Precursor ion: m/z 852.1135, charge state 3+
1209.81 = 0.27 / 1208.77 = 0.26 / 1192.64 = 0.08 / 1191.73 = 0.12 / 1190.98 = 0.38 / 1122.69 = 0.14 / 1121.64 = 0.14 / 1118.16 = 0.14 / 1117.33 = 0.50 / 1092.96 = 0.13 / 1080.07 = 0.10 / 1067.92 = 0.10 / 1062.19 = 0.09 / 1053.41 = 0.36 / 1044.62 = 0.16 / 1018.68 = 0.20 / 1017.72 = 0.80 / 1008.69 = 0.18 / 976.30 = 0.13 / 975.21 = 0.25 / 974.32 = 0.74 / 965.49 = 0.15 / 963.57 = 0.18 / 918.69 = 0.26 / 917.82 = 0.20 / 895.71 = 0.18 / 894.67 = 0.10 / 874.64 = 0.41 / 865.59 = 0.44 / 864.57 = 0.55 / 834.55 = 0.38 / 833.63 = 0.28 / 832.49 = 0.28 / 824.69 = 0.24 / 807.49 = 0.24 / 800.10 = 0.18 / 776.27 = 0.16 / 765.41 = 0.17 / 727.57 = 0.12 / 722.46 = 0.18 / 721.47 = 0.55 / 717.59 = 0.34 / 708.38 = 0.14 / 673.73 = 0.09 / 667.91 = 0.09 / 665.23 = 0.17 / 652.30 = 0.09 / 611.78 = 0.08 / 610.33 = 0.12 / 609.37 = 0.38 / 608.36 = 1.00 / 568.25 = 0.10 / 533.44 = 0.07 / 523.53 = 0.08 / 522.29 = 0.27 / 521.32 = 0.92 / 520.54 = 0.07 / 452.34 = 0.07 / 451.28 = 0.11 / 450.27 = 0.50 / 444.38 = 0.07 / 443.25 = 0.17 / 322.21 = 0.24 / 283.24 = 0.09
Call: GEH[+57.0215]ISAIVPGQSISGTLELSAQFR, probability 30%; alternatively [+57.0215]-GEHISAIVPGQSISGTLELSAQFR, probability 20%; alternatively GE[+57.0215]HISAIVPGQSISGTLELSAQFR, probability 20%
Positional isomers that this scan does not fully resolve.
Identified fragments, assuming the first:
1209.81 = 0.27 [none] / 1208.77 = 0.26 [y11] / 1192.64 = 0.08 [none] / 1191.73 = 0.12 [none] / 1190.98 = 0.38 [b23^2] / 1122.69 = 0.14 [none] / 1121.64 = 0.14 [y10] / 1118.16 = 0.14 [none] / 1117.33 = 0.50 [b22^2] / 1092.96 = 0.13 [none] / 1080.07 = 0.10 [none] / 1067.92 = 0.10 [none] / 1062.19 = 0.09 [none] / 1053.41 = 0.36 [b21^2] / 1044.62 = 0.16 [none] / 1018.68 = 0.20 [none] / 1017.72 = 0.80 [b20^2] / 1008.69 = 0.18 [b20-H2O^2] / 976.30 = 0.13 [none] / 975.21 = 0.25 [none] / 974.32 = 0.74 [b19^2] / 965.49 = 0.15 [none] / 963.57 = 0.18 [y8] / 918.69 = 0.26 [none] / 917.82 = 0.20 [b18^2] / 895.71 = 0.18 [y17^2] / 894.67 = 0.10 [none] / 874.64 = 0.41 [none] / 865.59 = 0.44 [none] / 864.57 = 0.55 [b8] / 834.55 = 0.38 [none] / 833.63 = 0.28 [none] / 832.49 = 0.28 [y7-H2O] / 824.69 = 0.24 [none] / 807.49 = 0.24 [none] / 800.10 = 0.18 [none] / 776.27 = 0.16 [none] / 765.41 = 0.17 [b7] / 727.57 = 0.12 [none] / 722.46 = 0.18 [y6 isotope] / 721.47 = 0.55 [y6] / 717.59 = 0.34 [b14^2] / 708.38 = 0.14 [b14-H2O^2] / 673.73 = 0.09 [none] / 667.91 = 0.09 [none] / 665.23 = 0.17 [none] / 652.30 = 0.09 [b6] / 611.78 = 0.08 [none] / 610.33 = 0.12 [none] / 609.37 = 0.38 [y5 isotope] / 608.36 = 1.00 [y5] / 568.25 = 0.10 [none] / 533.44 = 0.07 [none] / 523.53 = 0.08 [none] / 522.29 = 0.27 [y4 isotope] / 521.32 = 0.92 [y4] / 520.54 = 0.07 [none] / 452.34 = 0.07 [none] / 451.28 = 0.11 [y3 isotope] / 450.27 = 0.50 [y3] / 444.38 = 0.07 [none] / 443.25 = 0.17 [none] / 322.21 = 0.24 [y2] / 283.24 = 0.09 [none]

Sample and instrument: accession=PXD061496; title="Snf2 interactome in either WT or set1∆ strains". The sample derives from Saccharomyces cerevisiae. The sample: material: Snf2-GFP affinity purification; extract: GFP nanobody pull-down, in-gel trypsin digest. The protease used was trypsin. The mass spectrometer was Orbitrap Fusion. The fragment scans are low resolution (about ±0.5 m/z).